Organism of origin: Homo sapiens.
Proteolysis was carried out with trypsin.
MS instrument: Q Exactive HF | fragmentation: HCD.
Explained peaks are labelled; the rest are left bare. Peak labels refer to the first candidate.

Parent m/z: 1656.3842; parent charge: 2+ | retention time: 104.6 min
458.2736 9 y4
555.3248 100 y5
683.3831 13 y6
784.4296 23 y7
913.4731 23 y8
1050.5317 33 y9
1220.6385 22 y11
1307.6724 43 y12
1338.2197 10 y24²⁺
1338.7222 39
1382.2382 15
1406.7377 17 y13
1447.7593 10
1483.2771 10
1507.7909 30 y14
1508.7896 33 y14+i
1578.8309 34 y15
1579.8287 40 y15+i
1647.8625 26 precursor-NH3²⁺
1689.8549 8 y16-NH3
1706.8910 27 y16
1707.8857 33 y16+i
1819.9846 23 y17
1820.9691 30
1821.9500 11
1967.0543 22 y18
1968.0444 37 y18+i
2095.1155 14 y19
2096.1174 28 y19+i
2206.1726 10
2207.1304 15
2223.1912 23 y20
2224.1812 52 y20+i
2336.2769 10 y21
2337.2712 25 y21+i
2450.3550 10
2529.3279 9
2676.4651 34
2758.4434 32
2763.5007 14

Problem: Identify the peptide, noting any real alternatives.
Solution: FTVAMSPELIQQFLQATVSGLHETQPPSVR
How sure: 0.90

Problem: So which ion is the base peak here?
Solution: m/z 555.3248 represents y5, namely the last 5 residues (PPSVR), charge 1+.